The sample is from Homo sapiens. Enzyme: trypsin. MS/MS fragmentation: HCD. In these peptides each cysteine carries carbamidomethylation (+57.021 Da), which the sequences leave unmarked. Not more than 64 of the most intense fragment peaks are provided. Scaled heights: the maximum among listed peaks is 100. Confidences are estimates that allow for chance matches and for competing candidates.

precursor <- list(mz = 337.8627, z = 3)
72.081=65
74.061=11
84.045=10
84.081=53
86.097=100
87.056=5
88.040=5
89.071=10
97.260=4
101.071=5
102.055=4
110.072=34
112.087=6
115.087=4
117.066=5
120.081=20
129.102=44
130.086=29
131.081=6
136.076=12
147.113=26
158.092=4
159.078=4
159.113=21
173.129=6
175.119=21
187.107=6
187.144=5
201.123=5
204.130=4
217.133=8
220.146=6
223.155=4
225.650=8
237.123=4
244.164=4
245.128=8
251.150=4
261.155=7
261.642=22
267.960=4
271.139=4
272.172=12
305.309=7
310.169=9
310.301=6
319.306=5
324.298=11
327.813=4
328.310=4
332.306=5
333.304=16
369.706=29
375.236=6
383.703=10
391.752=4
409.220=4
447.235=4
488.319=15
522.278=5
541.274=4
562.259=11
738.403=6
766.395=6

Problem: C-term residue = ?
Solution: Residue: lysine (K).

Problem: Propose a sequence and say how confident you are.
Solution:
1. HLRDPFVK (0.99)

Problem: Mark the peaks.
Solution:
y1: 147.113
y1^2+: 74.061
b2: 251.150
b3^2+: 204.130
b4: 522.278
b4^2+: 261.642
b5^2+: 310.169
b6: 766.395
b6^2+: 383.703
y1-H2O: 129.102
y1-NH3: 130.086
y3-H2O: 375.236
a2: 223.155
a6: 738.403
int. PF-CO: 217.133
int. PF: 245.128
immonium V: 72.081
immonium K-NH3: 84.081
immonium L/I: 86.097
immonium D: 88.040
immonium H: 110.072
immonium R-NH3: 112.087
immonium F: 120.081

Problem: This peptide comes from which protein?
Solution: rRNA methyltransferase 2, mitochondrial (MRM2, Q9UI43), residues 38 to 45.